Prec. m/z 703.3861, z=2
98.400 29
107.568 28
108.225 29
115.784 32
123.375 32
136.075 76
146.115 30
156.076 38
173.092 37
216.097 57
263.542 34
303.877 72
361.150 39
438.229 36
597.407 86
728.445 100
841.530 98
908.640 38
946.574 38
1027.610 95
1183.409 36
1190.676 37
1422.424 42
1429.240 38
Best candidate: NTYWLMPLIVR
Assignment confidence: 99%
Calculated monoisotopic mass: 1404.7588 Da
Matched intensity: 50%
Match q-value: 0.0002
Organism: Candidatus Nitrosocaldus
Residues the ladder does not order: N1-T2, P7-R11
What each peak is: 597.407 [y5], 728.445 [y6], 841.530 [y7], 1027.610 [y8], 1190.676 [y9], 216.097 [b2], 361.150 [b3-H2O], 136.075 [immonium Y]

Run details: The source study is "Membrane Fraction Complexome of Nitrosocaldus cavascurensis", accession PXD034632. Species sampled: Candidatus Nitrosocaldus cavascurensis. The study investigates the subunit composition of the archaeal ammonia monooxygenase (AMO) complex using blue-native PAGE complexome profiling of membrane protein complexes. This dataset covers the thermophilic ammonia-oxidizing archaeon Nitrosocaldus cavascurensis, grown as a bioreactor batch culture; selected gel bands from one membrane preparation were analysed by mass spectrometry. Recorded for this sample: material: cell membrane fraction; medium: freshwater medium with 1 mM ammonium chloride and 1 mM pyruvate; setting: bioreactor batch culture at 68 °C, pH 7.0; extract: n-dodecyl-beta-D-maltoside solubilized membrane proteins, blue-native PAGE gel bands. Protease for the digest: trypsin. Data were collected on Q Exactive HF. Where isotope peaks gave a fragment's charge, it was converted to its singly charged m/z.